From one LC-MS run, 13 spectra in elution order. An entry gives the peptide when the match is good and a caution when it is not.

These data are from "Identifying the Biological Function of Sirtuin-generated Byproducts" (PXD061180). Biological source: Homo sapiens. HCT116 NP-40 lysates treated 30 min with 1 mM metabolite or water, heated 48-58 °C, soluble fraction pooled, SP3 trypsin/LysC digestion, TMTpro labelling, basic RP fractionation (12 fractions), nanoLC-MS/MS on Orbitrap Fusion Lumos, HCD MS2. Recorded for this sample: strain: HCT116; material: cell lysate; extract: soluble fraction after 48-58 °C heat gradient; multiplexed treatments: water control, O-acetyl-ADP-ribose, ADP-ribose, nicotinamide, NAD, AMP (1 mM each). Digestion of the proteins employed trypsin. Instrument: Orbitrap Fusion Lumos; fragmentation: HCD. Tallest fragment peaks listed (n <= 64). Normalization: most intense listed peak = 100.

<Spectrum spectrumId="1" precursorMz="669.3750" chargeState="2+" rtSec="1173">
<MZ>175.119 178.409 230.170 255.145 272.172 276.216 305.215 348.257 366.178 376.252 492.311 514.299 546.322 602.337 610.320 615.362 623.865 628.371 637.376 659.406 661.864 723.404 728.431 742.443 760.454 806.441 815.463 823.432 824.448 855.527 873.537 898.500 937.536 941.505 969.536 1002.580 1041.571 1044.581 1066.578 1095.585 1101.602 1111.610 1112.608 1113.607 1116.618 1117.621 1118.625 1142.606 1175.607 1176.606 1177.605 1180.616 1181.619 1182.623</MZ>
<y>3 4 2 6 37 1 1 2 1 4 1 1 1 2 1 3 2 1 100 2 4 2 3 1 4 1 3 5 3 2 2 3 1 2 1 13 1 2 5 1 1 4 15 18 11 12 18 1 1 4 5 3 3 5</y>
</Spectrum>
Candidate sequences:
  [TMTpro]-AM[Oxidation]SLTIEPR [confident]
Modifications: a TMTpro tag on the N-terminus and oxidation on M2
Formula: C51[13C]7H101N13[15N]2O18S
Bond coverage: 8 of 8
Protein: CUB domain-containing protein 1 (CDCP1, Q9H5V8)
Position in protein: 354-362
Measured neutral mass: 1336.735 Da
Residues whose order the peaks leave open: none
Interpreted peaks: 175.119 (y1+) | 272.172 (y2+) | 514.299 (y4+) | 728.431 (y6+) | 815.463 (y7+) | 376.252 (b1+) | 610.320 (b3+) | 723.404 (b4+) | 824.448 (b5+) | 937.536 (b6+) | 1066.578 (b7+) | 255.145 (y2-NH3+) | 898.500 (y8-CH4SO+) | 546.322 (b3-CH4SO+) | 659.406 (b4-CH4SO+) | 760.454 (b5-CH4SO+) | 806.441 (b5-H2O+) | 873.537 (b6-CH4SO+) | 1002.580 (b7-CH4SO+) | 348.257 (a1+) | 637.376 (precursor-CH4SO++) | 305.215 (cleaved tag)

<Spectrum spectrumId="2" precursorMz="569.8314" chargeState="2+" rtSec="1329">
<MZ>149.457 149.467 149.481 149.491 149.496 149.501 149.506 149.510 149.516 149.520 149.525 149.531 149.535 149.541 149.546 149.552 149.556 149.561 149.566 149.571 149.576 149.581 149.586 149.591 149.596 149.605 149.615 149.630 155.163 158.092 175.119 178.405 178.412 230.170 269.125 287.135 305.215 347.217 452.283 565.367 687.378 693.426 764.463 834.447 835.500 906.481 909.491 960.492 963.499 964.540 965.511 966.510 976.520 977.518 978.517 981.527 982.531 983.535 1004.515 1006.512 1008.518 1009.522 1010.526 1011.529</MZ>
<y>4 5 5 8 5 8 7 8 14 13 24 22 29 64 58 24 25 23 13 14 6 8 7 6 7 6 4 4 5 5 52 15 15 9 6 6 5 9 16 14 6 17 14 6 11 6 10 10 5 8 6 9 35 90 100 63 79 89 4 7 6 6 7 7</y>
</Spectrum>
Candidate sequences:
  [TMTpro]-FLQAAER [leaning]
Measured neutral mass: 1137.648 Da
Interpreted peaks: 175.119 (y1+) | 687.378 (y6+) | 452.283 (b1+) | 565.367 (b2+) | 693.426 (b3+) | 764.463 (b4+) | 835.500 (b5+) | 964.540 (b6+) | 158.092 (y1-NH3+) | 287.135 (y2-NH3+) | 305.215 (cleaved tag)

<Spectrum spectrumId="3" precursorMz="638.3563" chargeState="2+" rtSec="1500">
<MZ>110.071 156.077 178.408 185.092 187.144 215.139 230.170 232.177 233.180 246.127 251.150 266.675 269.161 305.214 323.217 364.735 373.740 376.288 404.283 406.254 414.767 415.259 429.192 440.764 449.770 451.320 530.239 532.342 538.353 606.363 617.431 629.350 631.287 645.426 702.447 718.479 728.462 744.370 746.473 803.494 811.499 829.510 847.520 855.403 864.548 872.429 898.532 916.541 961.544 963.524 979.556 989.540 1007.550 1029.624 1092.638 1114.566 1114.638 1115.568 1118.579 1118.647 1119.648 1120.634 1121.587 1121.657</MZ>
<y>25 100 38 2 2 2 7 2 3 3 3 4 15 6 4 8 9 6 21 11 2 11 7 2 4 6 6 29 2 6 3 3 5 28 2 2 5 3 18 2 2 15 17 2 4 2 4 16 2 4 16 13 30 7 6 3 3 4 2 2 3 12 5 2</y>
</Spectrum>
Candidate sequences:
  [TMTpro]-VQLTTC[Carbamidomethyl]IH [confident]
Modifications: a TMTpro tag on the N-terminus and carbamidomethylation on C6
Formula: C49[13C]7H95N13[15N]2O16S
Bond coverage: 7 of 7
Protein: Importin-7 (IPO7, O95373)
Position in protein: 108-115
Measured neutral mass: 1274.698 Da
Residues whose order the peaks leave open: none
Interpreted peaks: 156.077 (y1+) | 269.161 (y2+) | 429.192 (y3+) | 530.239 (y4+) | 631.287 (y5+) | 744.370 (y6+) | 872.429 (y7+) | 404.283 (b1+) | 532.342 (b2+) | 645.426 (b3+) | 746.473 (b4+) | 847.520 (b5+) | 1007.550 (b6+) | 1120.634 (b7+) | 251.150 (y2-H2O+) | 855.403 (y7-NH3+) | 728.462 (b4-H2O+) | 829.510 (b5-H2O+) | 989.540 (b6-H2O+) | 376.288 (a1+) | 617.431 (a3+) | 718.479 (a4+) | 979.556 (a6+) | 1092.638 (a7+) | 629.350 (precursor-H2O++) | 187.144 (internal LT-CO) | 215.139 (internal LT) | 110.071 (immonium H) | 305.214 (cleaved tag)

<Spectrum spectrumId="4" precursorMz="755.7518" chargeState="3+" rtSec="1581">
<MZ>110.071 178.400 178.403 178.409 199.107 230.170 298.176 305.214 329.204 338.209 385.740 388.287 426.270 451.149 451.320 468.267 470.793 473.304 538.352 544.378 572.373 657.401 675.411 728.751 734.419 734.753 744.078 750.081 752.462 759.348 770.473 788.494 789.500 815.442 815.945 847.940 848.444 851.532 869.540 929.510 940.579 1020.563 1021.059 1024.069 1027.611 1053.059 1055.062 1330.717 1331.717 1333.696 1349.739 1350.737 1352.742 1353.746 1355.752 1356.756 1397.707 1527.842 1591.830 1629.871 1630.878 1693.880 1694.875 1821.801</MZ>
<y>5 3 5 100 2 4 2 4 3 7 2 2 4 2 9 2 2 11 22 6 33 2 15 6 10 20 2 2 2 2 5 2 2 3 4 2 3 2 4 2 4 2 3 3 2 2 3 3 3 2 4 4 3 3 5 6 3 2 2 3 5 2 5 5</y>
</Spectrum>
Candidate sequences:
  [TMTpro]-PAVPTVASSTDM[Oxidation]LHSK[TMTpro] [confident]
Modifications: a TMTpro tag on the N-terminus, oxidation on M12 and a TMTpro tag on K16
Formula: C86[13C]14H167N21[15N]4O31S
Bond coverage: 11 of 15
Protein: Cytoskeleton-associated protein 5 (CKAP5, Q14008)
Position in protein: 1966-1981
Measured neutral mass: 2264.234 Da
Residues whose order the peaks leave open: P1-A2, P4-T5, S9-D11
Interpreted peaks: 451.320 (y1+) | 538.352 (y2+) | 675.411 (y3+) | 338.209 (y3++) | 788.494 (y4+) | 468.267 (y5++) | 1693.880 (y13+) | 473.304 (b2+) | 572.373 (b3+) | 770.473 (b5+) | 869.540 (b6+) | 940.579 (b7+) | 1027.611 (b8+) | 1330.717 (b11+) | 657.401 (y3-H2O+) | 329.204 (y3-H2O++) | 1629.871 (y13-CH4SO+) | 752.462 (b5-H2O+) | 851.532 (b6-H2O+) | 544.378 (a3+) | 734.419 (precursor-CH4SO+++) | 750.081 (precursor-NH3+++) | 298.176 (internal VPT) | 451.149 (internal STDM[Oxidation]) | 110.071 (immonium H) | 305.214 (cleaved tag) | 734.753 (precursor-CH4SO+++ isotope) | 1331.717 (b11+ isotope)

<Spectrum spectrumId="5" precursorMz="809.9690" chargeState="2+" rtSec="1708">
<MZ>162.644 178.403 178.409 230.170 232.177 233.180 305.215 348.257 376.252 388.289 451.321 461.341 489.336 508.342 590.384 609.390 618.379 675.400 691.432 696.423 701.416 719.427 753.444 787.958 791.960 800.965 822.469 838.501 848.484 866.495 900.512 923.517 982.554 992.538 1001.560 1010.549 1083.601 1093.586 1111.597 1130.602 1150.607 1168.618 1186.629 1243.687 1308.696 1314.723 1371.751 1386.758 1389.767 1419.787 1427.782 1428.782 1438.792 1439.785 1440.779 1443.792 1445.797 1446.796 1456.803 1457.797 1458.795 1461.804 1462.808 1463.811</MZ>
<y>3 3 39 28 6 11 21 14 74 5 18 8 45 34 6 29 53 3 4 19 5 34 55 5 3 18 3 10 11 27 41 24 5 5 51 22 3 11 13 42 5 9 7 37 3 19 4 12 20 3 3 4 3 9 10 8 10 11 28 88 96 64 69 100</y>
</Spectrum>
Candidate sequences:
  [TMTpro]-AIETFGSTGK[TMTpro] [confident]
Modifications: a TMTpro tag on the N-terminus and a TMTpro tag on K10
Formula: C60[13C]14H121N13[15N]4O22
Bond coverage: 9 of 9
Protein: Methionine aminopeptidase 2 (METAP2, P50579)
Position in protein: 362-371
Measured neutral mass: 1617.923 Da
Residues whose order the peaks leave open: none
Interpreted peaks: 451.321 (y1+) | 508.342 (y2+) | 609.390 (y3+) | 696.423 (y4+) | 753.444 (y5+) | 900.512 (y6+) | 1001.560 (y7+) | 1130.602 (y8+) | 1243.687 (y9+) | 376.252 (b1+) | 489.336 (b2+) | 618.379 (b3+) | 719.427 (b4+) | 866.495 (b5+) | 923.517 (b6+) | 1010.549 (b7+) | 1111.597 (b8+) | 1168.618 (b9+) | 701.416 (b4-H2O+) | 848.484 (b5-H2O+) | 992.538 (b7-H2O+) | 1093.586 (b8-H2O+) | 1150.607 (b9-H2O+) | 348.257 (a1+) | 461.341 (a2+) | 590.384 (a3+) | 691.432 (a4+) | 838.501 (a5+) | 982.554 (a7+) | 1083.601 (a8+) | 800.965 (precursor-H2O++) | 305.215 (cleaved tag)

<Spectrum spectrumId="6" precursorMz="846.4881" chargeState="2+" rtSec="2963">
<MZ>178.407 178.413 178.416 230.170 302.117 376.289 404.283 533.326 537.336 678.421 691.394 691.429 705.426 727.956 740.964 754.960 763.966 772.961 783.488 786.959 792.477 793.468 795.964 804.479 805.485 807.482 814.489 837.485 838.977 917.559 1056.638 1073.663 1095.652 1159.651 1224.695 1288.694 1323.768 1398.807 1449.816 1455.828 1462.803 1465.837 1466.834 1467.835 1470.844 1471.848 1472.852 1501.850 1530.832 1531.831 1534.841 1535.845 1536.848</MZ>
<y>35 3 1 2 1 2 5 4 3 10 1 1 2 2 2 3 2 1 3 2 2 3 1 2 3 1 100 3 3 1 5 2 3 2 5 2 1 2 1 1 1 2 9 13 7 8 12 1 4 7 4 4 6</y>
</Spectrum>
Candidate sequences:
  [TMTpro]-VETGILRPGM[Oxidation]VVT [leaning]
  [TMTpro]-VETGILRP[Oxidation]GMVVT [doubtful]
Too few site-determining ions to place the modification firmly.
Protein: Elongation factor 1-alpha 2 (EEF1A2, Q05639)
Position in protein: 267-279
Measured neutral mass: 1690.962 Da
Interpreted peaks (top candidate): 1159.651 (y11+) | 1288.694 (y12+) | 404.283 (b1+) | 533.326 (b2+) | 691.394 (b4+) | 804.479 (b5+) | 917.559 (b6+) | 1073.663 (b7+) | 537.336 (b7++) | 786.959 (b12++) | 1095.652 (y11-CH4SO+) | 1224.695 (y12-CH4SO+) | 1056.638 (b7-NH3+) | 1455.828 (b11-H2O+) | 376.289 (a1+) | 814.489 (precursor-CH4SO++) | 837.485 (precursor-H2O++)

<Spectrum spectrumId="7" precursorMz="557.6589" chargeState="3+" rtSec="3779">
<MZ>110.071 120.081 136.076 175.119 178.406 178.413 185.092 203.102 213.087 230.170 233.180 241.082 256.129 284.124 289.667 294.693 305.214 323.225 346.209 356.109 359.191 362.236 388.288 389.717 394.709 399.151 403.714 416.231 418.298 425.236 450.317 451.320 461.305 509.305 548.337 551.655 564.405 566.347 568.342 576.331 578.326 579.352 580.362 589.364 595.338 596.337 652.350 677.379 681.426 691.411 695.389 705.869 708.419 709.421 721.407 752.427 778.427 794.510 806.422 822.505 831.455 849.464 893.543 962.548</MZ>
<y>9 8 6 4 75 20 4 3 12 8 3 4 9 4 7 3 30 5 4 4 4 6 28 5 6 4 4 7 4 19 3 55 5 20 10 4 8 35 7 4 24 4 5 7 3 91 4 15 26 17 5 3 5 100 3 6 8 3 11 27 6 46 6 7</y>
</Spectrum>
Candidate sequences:
  [TMTpro]-GFSLLAT[Dehydrated]EDK[TMTpro] [fairly confident]
  [TMTpro]-GFSLLATE[Dehydrated]DK[TMTpro] [doubtful]
Too few site-determining ions to place the modification firmly.
Modifications: a TMTpro tag on the N-terminus, dehydration on T7 and a TMTpro tag on K10
Formula: C64[13C]14H125N13[15N]4O22
Bond coverage: 9 of 9
Protein: Poly [ADP-ribose] polymerase 1 (PARP1, P09874)
Position in protein: 183-192
Measured neutral mass: 1669.955 Da
Residues whose order the peaks leave open: none
Interpreted peaks (top candidate): 451.320 (y1+) | 566.347 (y2+) | 695.389 (y3+) | 778.427 (y4+) | 389.717 (y4++) | 849.464 (y5+) | 425.236 (y5++) | 962.548 (y6+) | 362.236 (b1+) | 509.305 (b2+) | 596.337 (b3+) | 709.421 (b4+) | 822.505 (b5+) | 893.543 (b6+) | 548.337 (y2-H2O+) | 677.379 (y3-H2O+) | 831.455 (y5-H2O+) | 416.231 (y5-H2O++) | 578.326 (b3-H2O+) | 691.411 (b4-H2O+) | 568.342 (a3+) | 681.426 (a4+) | 794.510 (a5+) | 551.655 (precursor-H2O+++) | 185.092 (internal T[Dehydrated]E-CO) | 213.087 (internal T[Dehydrated]E) | 284.124 (internal AT[Dehydrated]E) | 399.151 (internal AT[Dehydrated]ED) | 120.081 (immonium F) | 305.214 (cleaved tag)

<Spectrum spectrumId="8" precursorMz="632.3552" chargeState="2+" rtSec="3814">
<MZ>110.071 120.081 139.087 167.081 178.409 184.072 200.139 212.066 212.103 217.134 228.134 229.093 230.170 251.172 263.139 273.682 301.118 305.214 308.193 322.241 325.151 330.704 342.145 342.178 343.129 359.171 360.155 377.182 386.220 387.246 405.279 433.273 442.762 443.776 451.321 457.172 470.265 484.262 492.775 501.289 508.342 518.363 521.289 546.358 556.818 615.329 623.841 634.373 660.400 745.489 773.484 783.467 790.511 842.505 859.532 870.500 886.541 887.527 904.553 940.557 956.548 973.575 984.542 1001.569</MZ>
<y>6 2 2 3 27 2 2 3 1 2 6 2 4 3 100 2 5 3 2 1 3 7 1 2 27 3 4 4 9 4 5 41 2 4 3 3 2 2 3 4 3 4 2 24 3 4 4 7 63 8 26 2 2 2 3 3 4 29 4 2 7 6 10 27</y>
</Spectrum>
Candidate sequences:
  [TMTpro]-QININNPF [confident]
Modifications: a TMTpro tag on the N-terminus
Formula: C51[13C]7H91N13[15N]2O16
Bond coverage: 6 of 7
Protein: Cleavage and polyadenylation specificity factor subunit 3 (CPSF3, Q9UKF6)
Position in protein: 296-303
Measured neutral mass: 1262.696 Da
Residues whose order the peaks leave open: P7-F8
Interpreted peaks: 263.139 (y2+) | 377.182 (y3+) | 433.273 (b1+) | 546.358 (b2+) | 660.400 (b3+) | 773.484 (b4+) | 887.527 (b5+) | 1001.569 (b6+) | 359.171 (y3-H2O+) | 360.155 (y3-NH3+) | 870.500 (b5-NH3+) | 984.542 (b6-NH3+) | 405.279 (a1+) | 518.363 (a2+) | 745.489 (a4+) | 859.532 (a5+) | 973.575 (a6+) | 623.841 (precursor-NH3++) | 200.139 (internal IN-CO) | 212.103 (internal NP) | 228.134 (internal IN) | 229.093 (internal NN) | 342.178 (internal NIN) | 120.081 (immonium F) | 305.214 (cleaved tag)

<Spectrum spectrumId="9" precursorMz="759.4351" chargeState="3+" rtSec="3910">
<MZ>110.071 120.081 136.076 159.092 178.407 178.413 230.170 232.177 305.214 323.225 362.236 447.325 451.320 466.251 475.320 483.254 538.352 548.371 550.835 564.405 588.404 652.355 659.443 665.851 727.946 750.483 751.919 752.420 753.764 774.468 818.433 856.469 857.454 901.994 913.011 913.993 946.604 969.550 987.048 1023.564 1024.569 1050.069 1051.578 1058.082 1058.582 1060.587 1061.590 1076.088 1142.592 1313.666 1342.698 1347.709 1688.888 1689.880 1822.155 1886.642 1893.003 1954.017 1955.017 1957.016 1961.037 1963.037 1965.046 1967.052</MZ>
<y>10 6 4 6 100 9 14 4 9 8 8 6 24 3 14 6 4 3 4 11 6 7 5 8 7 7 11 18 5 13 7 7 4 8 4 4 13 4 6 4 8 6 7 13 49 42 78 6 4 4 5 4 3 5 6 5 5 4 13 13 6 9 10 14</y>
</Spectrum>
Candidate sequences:
  [TMTpro]-GILADED[Dehydrated]SSRPVWLK[TMTpro] [doubtful]
  [TMTpro]-GILADEDSS[Dehydrated]RPVWLK[TMTpro] [doubtful]
  [TMTpro]-GILADEDS[Dehydrated]SRPVWLK[TMTpro] [doubtful]
  [TMTpro]-GILADE[Dehydrated]DSSRPVWLK[TMTpro] [doubtful]
Too few site-determining ions to place the modification firmly.
Protein: Fatty acid synthase (FASN, P49327)
Position in protein: 1430-1444
Measured neutral mass: 2275.283 Da
Interpreted peaks (top candidate): 451.320 (y1+) | 564.405 (y2+) | 750.483 (y3+) | 946.604 (y5+) | 751.919 (y10++) | 1688.888 (y12+) | 362.236 (b1+) | 475.320 (b2+) | 588.404 (b3+) | 659.443 (b4+) | 774.468 (b5+) | 665.851 (b10++) | 1313.666 (b10-NH3+) | 447.325 (a2+) | 753.764 (precursor-NH3+++) | 159.092 (immonium W) | 305.214 (cleaved tag) | 752.420 (y10++ isotope) | 1689.880 (y12+ isotope)

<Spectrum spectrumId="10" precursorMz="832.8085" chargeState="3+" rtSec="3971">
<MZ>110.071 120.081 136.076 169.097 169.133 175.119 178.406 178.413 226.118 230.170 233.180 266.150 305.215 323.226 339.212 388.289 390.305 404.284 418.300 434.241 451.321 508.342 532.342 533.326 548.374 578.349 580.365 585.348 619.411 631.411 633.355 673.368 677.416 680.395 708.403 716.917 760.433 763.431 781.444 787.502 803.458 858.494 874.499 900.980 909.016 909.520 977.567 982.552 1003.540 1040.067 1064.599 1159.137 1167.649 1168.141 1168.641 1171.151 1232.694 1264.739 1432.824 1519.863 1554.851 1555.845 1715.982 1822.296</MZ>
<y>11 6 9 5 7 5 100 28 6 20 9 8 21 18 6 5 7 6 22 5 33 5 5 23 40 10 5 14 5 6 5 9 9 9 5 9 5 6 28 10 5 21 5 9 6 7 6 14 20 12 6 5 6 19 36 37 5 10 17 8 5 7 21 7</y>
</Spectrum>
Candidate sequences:
  [TMTpro]-IDFTPVSPAPSPTR[Methyl]GFGK[TMTpro] [leaning]
Measured neutral mass: 2495.404 Da
Interpreted peaks: 451.321 (y1+) | 508.342 (y2+) | 1264.739 (y9+) | 1432.824 (y11+) | 716.917 (y11++) | 1519.863 (y12+) | 760.433 (y12++) | 1715.982 (y14+) | 858.494 (y14++) | 909.016 (y15++) | 982.552 (y16++) | 1040.067 (y17++) | 418.300 (b1+) | 533.326 (b2+) | 680.395 (b3+) | 781.444 (b4+) | 977.567 (b6+) | 1064.599 (b7+) | 1232.694 (b9+) | 708.403 (y11-NH3++) | 763.431 (b4-H2O+) | 390.305 (a1+) | 266.150 (internal PAP) | 120.081 (immonium F) | 305.215 (cleaved tag) | 909.520 (y15++ isotope)

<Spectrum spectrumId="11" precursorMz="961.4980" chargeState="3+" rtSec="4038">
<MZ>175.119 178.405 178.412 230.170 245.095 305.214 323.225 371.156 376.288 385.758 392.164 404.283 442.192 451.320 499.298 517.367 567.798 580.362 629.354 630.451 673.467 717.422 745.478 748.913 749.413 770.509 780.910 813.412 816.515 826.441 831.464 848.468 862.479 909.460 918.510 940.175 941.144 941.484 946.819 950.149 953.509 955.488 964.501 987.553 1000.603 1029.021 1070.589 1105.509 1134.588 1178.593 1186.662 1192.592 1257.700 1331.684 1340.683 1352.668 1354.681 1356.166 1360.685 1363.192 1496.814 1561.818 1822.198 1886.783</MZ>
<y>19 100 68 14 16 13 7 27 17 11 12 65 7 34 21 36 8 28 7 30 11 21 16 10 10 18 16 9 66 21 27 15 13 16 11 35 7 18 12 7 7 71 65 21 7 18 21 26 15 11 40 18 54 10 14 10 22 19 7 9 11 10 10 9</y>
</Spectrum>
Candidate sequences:
  [TMTpro]-VLRPPGGGSNFSLGFDEPTEQPVR and a sodium ion in place of a proton (+21.982 Da), position not fixed by the fragments [tentative]
Measured neutral mass: 2881.472 Da
Interpreted peaks: 175.119 (y1+) | 499.298 (y4+) | 826.441 (y7+) | 955.488 (y8+) | 1105.509 (y21++) | 404.283 (b1+) | 517.367 (b2+) | 673.467 (b3+) | 964.501 (b16++) | 1029.021 (b17++) | 1192.592 (b20++) | 1354.681 (b23++) | 376.288 (a1+) | 305.214 (cleaved tag)

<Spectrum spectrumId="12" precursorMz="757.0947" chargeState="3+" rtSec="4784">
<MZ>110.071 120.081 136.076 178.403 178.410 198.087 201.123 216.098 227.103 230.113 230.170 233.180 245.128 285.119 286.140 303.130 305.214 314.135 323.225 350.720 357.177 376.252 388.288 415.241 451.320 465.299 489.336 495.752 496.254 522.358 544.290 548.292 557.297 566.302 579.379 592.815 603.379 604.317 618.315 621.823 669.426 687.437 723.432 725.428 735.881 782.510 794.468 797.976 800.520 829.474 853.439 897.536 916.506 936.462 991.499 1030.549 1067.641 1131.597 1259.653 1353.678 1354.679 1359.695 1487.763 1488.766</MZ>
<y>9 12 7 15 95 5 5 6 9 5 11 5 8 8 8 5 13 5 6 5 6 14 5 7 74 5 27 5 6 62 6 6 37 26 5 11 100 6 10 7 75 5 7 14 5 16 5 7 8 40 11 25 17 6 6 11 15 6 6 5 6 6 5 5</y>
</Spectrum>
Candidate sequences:
  [TMTpro]-ALNPESNTAGLDIFAK[TMTpro] [confident]
Modifications: a TMTpro tag on the N-terminus and a TMTpro tag on K16
Formula: C89[13C]14H167N21[15N]4O31
Bond coverage: 14 of 15
Protein: Chloride intracellular channel protein 1 (CLIC1, O00299)
Position in protein: 98-113
Measured neutral mass: 2268.262 Da
Residues whose order the peaks leave open: P4-E5
Interpreted peaks: 451.320 (y1+) | 522.358 (y2+) | 669.426 (y3+) | 782.510 (y4+) | 897.536 (y5+) | 1067.641 (y7+) | 376.252 (b1+) | 489.336 (b2+) | 603.379 (b3+) | 829.474 (b5+) | 916.506 (b6+) | 1030.549 (b7+) | 1131.597 (b8+) | 1259.653 (b10+) | 1487.763 (b12+) | 198.087 (internal NT-H2O) | 216.098 (internal NT) | 227.103 (internal PE) | 230.113 (internal TAG) | 285.119 (internal SNT-H2O) | 286.140 (internal GLD) | 303.130 (internal SNT) | 314.135 (internal PES) | 357.177 (internal AGLD) | 120.081 (immonium F) | 305.214 (cleaved tag) | 1488.766 (b12+ isotope)

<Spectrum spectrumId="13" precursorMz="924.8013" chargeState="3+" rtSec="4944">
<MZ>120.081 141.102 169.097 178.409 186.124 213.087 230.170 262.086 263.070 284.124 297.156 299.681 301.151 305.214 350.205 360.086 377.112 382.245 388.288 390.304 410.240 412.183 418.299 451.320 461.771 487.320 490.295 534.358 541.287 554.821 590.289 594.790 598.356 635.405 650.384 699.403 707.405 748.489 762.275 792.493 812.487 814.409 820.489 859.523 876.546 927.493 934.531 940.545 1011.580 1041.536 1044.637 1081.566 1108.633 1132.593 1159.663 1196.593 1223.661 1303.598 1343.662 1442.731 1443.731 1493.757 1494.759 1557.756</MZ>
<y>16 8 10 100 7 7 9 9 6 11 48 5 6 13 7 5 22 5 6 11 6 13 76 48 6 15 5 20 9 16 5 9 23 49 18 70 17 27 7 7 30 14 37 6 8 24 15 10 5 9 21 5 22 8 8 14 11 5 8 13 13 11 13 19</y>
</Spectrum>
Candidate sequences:
  [TMTpro]-LC[Carbamidomethyl]YGLNM[Dioxidation]DFVDPAQITM[Oxidation]K[TMTpro] [fairly confident]
Modifications: a TMTpro tag on the N-terminus, carbamidomethylation on C2, dioxidation on M7, oxidation on M17 and a TMTpro tag on K18
Formula: C109[13C]14H196N24[15N]4O37S3
Bond coverage: 10 of 17
Protein: Ribonucleoside-diphosphate reductase large subunit (RRM1, P23921)
Position in protein: 25-42
Measured neutral mass: 2771.382 Da
Residues whose order the peaks leave open: C2-D8, F9-V10
Interpreted peaks: 451.320 (y1+) | 598.356 (y2+) | 299.681 (y2++) | 699.403 (y3+) | 350.205 (y3++) | 812.487 (y4+) | 940.545 (y5+) | 1011.580 (y6+) | 1108.633 (y7+) | 554.821 (y7++) | 1223.661 (y8+) | 418.299 (b1+) | 1303.598 (b8+) | 534.358 (y2-CH4SO+) | 635.405 (y3-CH4SO+) | 748.489 (y4-CH4SO+) | 876.546 (y5-CH4SO+) | 461.771 (y5-H2O++) | 1044.637 (y7-CH4SO+) | 1159.663 (y8-CH4SO+) | 390.304 (a1+) | 284.124 (internal DPA) | 297.156 (internal PAQ) | 410.240 (internal PAQI) | 412.183 (internal DPAQ) | 120.081 (immonium F) | 305.214 (cleaved tag)